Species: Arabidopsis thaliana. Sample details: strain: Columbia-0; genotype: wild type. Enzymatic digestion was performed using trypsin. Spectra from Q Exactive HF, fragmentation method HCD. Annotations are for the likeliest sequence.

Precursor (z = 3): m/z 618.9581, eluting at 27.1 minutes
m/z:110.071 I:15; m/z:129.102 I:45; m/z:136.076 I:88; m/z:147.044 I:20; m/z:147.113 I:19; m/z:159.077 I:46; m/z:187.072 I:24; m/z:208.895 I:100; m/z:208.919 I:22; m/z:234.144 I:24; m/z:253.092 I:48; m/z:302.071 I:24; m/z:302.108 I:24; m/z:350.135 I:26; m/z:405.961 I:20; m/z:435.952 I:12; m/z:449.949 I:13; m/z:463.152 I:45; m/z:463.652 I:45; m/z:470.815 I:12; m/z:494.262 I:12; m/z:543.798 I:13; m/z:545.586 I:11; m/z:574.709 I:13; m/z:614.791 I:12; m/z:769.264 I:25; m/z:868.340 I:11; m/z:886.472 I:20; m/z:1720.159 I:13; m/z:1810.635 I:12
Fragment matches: 147.113 is y1, 234.144 is y2, 886.472 is y8, 494.262 is y9++, 543.798 is y10++, 253.092 is b2, 868.340 is b8, 129.102 is y1-H2O, 110.071 is imm H
Ranking:
#1 DHSEQGDVTGDNIRPSK	90%
Modified residues: none
Elemental formula: C74H119N25O31
Monoisotopic mass: 1853.8504 Da
Explained intensity: 25%
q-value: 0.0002
Neutral mass: 1853.852 Da